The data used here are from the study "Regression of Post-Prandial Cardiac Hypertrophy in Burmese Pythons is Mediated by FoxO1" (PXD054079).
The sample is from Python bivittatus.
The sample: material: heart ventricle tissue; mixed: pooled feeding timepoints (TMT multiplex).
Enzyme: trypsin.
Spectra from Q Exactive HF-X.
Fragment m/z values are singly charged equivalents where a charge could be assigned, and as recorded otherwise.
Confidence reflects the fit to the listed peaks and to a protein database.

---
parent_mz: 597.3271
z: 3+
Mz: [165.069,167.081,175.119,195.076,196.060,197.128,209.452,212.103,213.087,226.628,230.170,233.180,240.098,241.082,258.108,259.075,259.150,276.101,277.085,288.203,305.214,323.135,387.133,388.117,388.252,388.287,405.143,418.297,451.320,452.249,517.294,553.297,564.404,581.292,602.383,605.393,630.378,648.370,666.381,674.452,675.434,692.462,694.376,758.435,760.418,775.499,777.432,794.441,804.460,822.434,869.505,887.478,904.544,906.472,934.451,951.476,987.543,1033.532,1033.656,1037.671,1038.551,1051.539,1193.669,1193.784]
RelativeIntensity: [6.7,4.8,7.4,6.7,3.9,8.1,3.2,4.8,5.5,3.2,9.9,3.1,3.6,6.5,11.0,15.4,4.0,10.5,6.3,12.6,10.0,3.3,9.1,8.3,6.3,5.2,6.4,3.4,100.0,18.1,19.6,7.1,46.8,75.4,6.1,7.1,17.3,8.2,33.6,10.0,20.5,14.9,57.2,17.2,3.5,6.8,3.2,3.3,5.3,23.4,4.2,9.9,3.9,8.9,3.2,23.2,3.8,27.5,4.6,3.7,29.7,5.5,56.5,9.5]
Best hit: [+304.2071]-M[+15.9949]EIQEM[+15.9949]QLK[+304.2071] [possible]; else [+304.2071]-M[+15.9949]ELQEM[+15.9949]QLK[+304.2071] [possible]
I/L variants: identical fragment masses.
Assignments (top candidate): 240.098: int(QE-18) | 258.108: int(QE) | 259.075: int(EM[+15.9949]-18) | 276.101: int(M[+15.9949]Q) | 277.085: int(EM[+15.9949]) | 305.214: cleaved tag | 387.133: int(QEM[+15.9949]-18) | 405.143: int(QEM[+15.9949]) | 451.320: y1 | 452.249: b1 | 517.294: b2-64 | 553.297: a2 | 564.404: y2 | 581.292: b2 | 630.378: b3-64 | 666.381: a3 | 674.452: y3-18 | 675.434: y3-17 | 692.462: y3 | 694.376: b3 | 758.435: b4-64 | 775.499: y4-64 | 794.441: a4 | 822.434: b4 | 887.478: b5-64 | 904.544: y5-64 | 934.451: b5-17 | 951.476: b5